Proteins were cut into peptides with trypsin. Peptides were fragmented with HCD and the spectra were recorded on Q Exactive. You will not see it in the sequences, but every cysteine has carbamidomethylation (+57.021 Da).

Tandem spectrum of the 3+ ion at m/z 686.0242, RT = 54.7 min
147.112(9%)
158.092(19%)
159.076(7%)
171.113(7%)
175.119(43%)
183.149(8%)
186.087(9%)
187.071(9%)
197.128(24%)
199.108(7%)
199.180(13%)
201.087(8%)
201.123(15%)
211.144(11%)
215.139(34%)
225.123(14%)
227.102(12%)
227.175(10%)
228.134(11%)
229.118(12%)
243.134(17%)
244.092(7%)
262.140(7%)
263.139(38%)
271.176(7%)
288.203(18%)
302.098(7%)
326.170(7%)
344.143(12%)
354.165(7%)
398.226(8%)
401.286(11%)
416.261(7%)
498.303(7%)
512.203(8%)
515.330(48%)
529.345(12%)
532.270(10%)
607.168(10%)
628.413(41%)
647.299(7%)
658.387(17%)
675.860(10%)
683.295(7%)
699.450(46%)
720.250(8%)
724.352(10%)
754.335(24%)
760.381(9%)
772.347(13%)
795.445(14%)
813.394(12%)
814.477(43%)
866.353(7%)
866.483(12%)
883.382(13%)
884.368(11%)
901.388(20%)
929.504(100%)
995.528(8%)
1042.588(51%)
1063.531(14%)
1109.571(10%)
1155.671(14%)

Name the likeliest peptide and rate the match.
ELEGTGNAEILDDALNILR
Conf.: 99%

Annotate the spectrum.
y8 (929.504); y9 (1042.588); y4 (515.330); y6 (699.450); y7 (814.477); y1 (175.119); y5 (628.413); a2 (215.139); b8-H2O (754.335); b9 (901.388); y1-NH3 (158.092); y2 (288.203); b2 (243.134); int LD-CO (201.123); b2-H2O (225.123); y10 (1155.671); int IL-CO (199.180); b8 (772.347); b9-H2O (883.382); int LD (229.118); int LDD (344.143); int LN (228.134); b9-NH3 (884.368); y3 (401.286); int IL (227.175); int NA (186.087); int EG (187.071); int AE (201.087); b7-H2O (683.295); int DDA (302.098); y4-NH3 (498.303); b3-H2O (354.165); y2-NH3 (271.176); int GT (159.076)